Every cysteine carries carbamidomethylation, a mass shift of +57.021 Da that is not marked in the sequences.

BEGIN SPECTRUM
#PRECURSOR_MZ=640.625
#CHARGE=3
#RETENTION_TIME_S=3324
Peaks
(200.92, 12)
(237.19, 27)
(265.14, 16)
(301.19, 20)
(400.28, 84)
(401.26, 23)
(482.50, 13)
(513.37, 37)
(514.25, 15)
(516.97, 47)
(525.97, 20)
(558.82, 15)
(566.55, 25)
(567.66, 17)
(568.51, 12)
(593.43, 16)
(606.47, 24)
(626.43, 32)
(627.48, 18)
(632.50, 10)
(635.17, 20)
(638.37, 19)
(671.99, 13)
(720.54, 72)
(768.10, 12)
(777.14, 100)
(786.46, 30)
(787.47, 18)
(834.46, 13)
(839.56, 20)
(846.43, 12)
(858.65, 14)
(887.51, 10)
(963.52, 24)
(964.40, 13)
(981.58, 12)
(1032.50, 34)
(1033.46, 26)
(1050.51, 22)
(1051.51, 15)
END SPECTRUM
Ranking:
1. MAAENSEEGNTCIIPQR, probability 90%
PTMs: only the fixed ones
Formula: C76H126N24O30S2
Calculated monoisotopic mass: 1918.8513 Da
Bond coverage: 5 of 16
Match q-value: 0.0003
Species: Homo sapiens
Observed mass: 1918.853 Da
Order not shown by the fragments: M1-N10, P15-R17
Ions assigned: 400.28: y3 +PQR; 200.92: y3^2+; 513.37: y4 +I; 626.43: y5 +I; 786.46: y6 +C; 887.51: y7 +T; 516.97: b10^2+; 558.82: b11-H2O^2+; 401.26: y3 M+1; 514.25: y4 M+1; 787.47: y6 M+1

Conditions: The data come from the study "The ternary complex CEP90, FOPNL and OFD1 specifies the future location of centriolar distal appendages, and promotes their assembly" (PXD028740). Sample origin: Homo sapiens. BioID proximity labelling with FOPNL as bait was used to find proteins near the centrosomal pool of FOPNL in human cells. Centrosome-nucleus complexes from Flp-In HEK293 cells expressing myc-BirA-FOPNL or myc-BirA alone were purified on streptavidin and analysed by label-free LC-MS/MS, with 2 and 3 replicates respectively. Conditions of this sample: strain: HEK293 Flp-In T-REx; material: centrosome-nucleus complexes; extract: streptavidin pull-down (BioID). Enzymatic digestion was performed using trypsin. Mass spectrometer: Orbitrap Fusion. Fragmentation method: CID. Fragment m/z values are accurate only to about 0.5.